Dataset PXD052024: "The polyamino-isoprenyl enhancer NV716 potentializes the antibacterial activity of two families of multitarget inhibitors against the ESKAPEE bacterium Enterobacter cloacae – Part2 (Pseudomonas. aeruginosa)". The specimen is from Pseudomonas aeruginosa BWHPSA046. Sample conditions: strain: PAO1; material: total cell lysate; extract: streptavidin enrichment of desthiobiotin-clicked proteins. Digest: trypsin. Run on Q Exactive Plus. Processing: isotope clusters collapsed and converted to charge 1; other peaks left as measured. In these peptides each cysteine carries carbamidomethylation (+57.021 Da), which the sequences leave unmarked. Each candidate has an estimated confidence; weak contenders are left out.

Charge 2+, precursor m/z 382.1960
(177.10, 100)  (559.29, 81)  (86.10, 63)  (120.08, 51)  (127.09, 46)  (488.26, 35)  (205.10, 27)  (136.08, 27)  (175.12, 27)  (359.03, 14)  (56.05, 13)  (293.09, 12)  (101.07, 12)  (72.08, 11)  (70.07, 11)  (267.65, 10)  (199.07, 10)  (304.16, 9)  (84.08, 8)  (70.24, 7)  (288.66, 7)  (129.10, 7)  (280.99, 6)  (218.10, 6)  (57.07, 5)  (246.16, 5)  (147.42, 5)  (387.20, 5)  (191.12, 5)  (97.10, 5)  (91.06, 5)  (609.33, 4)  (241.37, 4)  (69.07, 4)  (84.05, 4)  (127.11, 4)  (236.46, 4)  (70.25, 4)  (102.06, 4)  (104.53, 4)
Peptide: GFANQAR
Confidence in the match: favoured
Assignments:
- y1, 175.12
- y2, 246.16
- y4, 488.26
- y5, 559.29
- b2, 205.10
- a2, 177.10
- immonium Q-NH3, 84.05
- immonium Q, 101.07
- immonium F, 120.08